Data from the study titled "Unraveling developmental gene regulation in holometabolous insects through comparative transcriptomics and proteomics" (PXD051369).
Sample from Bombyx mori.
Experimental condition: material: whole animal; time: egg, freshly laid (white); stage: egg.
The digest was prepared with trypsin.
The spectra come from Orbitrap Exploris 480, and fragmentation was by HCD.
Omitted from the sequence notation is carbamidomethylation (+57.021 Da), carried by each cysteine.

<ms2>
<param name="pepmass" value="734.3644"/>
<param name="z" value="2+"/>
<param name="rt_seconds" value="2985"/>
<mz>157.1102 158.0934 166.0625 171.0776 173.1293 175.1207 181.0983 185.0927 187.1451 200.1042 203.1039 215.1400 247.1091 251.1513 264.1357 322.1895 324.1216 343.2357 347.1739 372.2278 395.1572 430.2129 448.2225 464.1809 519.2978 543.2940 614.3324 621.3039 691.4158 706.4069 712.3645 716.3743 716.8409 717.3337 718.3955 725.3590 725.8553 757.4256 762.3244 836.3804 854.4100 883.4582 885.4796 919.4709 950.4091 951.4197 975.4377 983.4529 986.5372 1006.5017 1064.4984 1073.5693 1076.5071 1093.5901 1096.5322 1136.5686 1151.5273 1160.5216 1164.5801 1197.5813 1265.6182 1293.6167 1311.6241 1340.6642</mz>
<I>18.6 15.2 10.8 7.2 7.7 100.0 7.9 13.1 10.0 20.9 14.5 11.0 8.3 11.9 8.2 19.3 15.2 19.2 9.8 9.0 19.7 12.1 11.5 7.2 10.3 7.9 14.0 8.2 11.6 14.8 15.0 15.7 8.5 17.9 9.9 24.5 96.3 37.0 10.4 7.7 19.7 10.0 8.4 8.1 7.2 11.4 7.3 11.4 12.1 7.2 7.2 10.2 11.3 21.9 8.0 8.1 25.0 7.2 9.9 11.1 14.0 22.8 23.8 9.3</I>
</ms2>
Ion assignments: y_1 +R at 175.1207; y_8 at 854.4100; y_9 +E at 983.4529; y_10 +I at 1096.5322; y_11 +T at 1197.5813; y_12 +N at 1311.6241; b_5 at 614.3324; b_8 +ASF at 919.4709; b_9 +S at 1006.5017; b_11 +SA at 1164.5801; b_12 +E at 1293.6167; y_1-H2O at 157.1102; y_1-NH3 at 158.0934; b_10-NH3 at 1076.5071; a_12 at 1265.6182; precursor-H2O^2+ at 725.3590; precursor-NH3^2+ at 725.8553
Matches: {"RNTIEASFSSAER": "99%"}
Mods: none | Molecular formula: C60H98N20O23 | Monoisotopic mass: 1466.7114 Da | Mass error: +2.0 ppm | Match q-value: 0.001 | Residues whose order the peaks leave open: A6-F8, S10-A11